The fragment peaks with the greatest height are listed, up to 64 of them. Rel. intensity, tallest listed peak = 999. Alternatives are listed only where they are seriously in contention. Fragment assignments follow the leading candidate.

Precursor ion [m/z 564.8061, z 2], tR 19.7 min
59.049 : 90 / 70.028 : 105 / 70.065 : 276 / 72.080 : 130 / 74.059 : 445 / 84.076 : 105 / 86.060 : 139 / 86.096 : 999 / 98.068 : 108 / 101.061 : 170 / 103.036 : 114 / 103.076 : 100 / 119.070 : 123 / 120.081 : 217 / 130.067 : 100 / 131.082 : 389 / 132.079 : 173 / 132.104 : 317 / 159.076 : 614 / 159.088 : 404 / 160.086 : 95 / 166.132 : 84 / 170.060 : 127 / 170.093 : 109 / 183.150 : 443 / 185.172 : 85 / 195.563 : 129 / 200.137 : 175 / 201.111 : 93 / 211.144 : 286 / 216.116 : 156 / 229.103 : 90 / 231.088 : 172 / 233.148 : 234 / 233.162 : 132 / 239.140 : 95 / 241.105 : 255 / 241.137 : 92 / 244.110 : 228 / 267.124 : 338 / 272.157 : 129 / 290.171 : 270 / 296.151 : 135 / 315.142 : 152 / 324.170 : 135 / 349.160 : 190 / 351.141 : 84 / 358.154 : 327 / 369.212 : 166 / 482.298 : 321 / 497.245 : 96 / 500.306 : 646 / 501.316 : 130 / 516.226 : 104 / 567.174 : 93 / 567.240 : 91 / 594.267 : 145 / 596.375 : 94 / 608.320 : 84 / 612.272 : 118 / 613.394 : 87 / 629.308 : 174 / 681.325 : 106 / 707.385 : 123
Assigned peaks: 70.065 imm. P; 74.059 imm. T; 86.096 imm. L/I; 131.082 a2; 132.104 y1; 159.076 b2; 233.148 y2; 272.157 y3-H2O; 290.171 y3; 358.154 internal-GWN; 369.212 internal-PIGT; 482.298 y5-H2O; 500.306 y5; 516.226 b5; 612.272 b6-NH3; 613.394 y6; 629.308 b6
Plausible peptides:
1) SAGWNIPIGTL (confidence 99%)
Calculated mass: 1127.5975 Da
Error: +0.1 ppm
Cleavages seen: 6 of 10
Order not shown by the fragments: S1-A2, G3-N5, P7-I8

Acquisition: Enzymatic digestion was performed using trypsin. The measurements were made on 6550 iFunnel Q-TOF LC/MS.